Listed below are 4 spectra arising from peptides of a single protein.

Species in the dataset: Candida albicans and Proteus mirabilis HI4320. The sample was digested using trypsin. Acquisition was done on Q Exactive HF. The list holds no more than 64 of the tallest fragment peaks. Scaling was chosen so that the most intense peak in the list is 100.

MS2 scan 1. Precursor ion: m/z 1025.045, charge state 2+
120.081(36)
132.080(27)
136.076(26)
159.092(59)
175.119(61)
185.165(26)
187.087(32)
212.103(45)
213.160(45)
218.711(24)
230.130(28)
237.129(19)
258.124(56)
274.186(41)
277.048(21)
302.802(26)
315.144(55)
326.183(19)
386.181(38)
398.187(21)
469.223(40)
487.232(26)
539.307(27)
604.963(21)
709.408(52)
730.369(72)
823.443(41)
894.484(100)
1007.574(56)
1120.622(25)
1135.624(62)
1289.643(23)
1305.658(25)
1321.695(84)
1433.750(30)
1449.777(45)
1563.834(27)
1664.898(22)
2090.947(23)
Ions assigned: 175.119: y1, 274.186: y2, 539.307: y4, 709.408: y6, 823.443: y7, 894.484: y8, 1007.574: y9, 1135.624: y10, 1321.695: y11, 1449.777: y12, 258.124: b2, 386.181: b3, 487.232: b4, 469.223: b4-H2O, 230.130: a2, 315.144: int WQ, 159.092: imm(W)
Top candidate: AWQTLQWQIANGIQHVR
P(correct): 99%

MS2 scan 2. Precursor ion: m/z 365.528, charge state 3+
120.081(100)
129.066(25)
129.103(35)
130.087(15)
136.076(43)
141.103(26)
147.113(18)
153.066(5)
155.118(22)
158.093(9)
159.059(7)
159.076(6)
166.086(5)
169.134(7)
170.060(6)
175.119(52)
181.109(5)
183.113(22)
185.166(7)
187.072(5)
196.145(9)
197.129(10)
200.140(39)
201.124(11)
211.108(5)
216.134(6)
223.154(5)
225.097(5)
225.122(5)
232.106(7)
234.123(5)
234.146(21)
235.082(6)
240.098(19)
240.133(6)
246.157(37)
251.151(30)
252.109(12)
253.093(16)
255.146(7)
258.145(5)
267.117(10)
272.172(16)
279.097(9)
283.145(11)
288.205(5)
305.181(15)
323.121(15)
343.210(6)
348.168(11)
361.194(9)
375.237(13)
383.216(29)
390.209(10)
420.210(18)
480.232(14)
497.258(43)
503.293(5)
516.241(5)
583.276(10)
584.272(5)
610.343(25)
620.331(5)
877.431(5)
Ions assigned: 175.119: y1, 246.157: y2, 383.216: y3, 497.258: y4, 610.343: y5, 158.093: y1-NH3, 480.232: y4-NH3, 361.194: y6-NH3^2, 211.108: b2-NH3, 200.140: a2
Top candidate: NIEQINHAR
P(correct): 99%

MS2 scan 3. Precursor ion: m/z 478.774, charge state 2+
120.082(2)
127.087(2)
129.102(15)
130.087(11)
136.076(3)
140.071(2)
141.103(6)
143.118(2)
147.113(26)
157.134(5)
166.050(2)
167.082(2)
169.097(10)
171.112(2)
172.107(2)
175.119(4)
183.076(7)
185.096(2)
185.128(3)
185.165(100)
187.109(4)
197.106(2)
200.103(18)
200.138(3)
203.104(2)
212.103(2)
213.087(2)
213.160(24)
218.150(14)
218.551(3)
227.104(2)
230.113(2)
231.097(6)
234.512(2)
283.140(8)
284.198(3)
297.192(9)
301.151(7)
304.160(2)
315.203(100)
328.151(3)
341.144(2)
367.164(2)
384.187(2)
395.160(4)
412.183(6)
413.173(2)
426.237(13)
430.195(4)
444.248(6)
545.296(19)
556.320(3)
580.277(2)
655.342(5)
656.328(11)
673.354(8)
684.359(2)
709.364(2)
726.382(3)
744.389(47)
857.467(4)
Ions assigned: 147.113: y1, 218.150: y2, 315.203: y3, 444.248: y4, 545.296: y5, 673.354: y6, 744.389: y7, 857.467: y8, 213.160: b2, 284.198: b3, 129.102: y1-H2O, 130.087: y1-NH3, 200.138: y2-H2O, 297.192: y3-H2O, 426.237: y4-H2O, 655.342: y6-H2O, 656.328: y6-NH3, 726.382: y7-H2O, 185.165: a2, 141.103: int PA-CO, 157.134: int IA-CO, 169.097: int PA, 172.107: int AQ-CO, 185.128: int IA, 200.103: int AQ, 203.104: int TE-CO, 212.103: int QT-H2O, 213.087: int TE-H2O, 227.104: int EP, 230.113: int QT, 231.097: int TE, 283.140: int AQT-H2O, 301.151: int AQT, 328.151: int TEP, 430.195: int AQTE
Top candidate: VIAQTEPAK
P(correct): 99%

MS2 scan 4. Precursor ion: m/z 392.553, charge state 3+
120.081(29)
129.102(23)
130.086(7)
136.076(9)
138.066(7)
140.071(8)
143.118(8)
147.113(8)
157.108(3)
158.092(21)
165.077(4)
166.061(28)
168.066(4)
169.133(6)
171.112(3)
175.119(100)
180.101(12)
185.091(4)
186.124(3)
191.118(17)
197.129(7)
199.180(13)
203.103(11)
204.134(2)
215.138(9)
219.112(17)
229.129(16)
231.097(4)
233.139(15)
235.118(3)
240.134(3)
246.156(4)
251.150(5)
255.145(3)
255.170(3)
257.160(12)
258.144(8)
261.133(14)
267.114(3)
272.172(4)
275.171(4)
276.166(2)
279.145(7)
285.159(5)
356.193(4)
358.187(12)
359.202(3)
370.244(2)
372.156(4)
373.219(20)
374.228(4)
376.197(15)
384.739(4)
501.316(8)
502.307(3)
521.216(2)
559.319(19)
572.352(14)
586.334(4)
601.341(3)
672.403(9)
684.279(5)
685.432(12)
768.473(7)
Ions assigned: 175.119: y1, 276.166: y2, 373.219: y3, 501.316: y4, 572.352: y5, 685.432: y6, 231.097: b2, 157.108: y1-H2O, 158.092: y1-NH3, 356.193: y3-NH3, 768.473: y7-CH4SO, 203.103: a2
Top candidate: TEIM(+15.99)LAKPTR
P(correct): 99%

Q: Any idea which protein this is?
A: Cytosine deaminase (codA, B4EX92, Proteus mirabilis).

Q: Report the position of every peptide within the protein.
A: NIEQINHAR (5-13), AWQTLQWQIANGIQHVR (104-120), VIAQTEPAK (403-411), TEIMLAKPTR (412-421).

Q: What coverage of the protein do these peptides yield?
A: Residues covered: 45; residues in the protein: 425; coverage: 11%.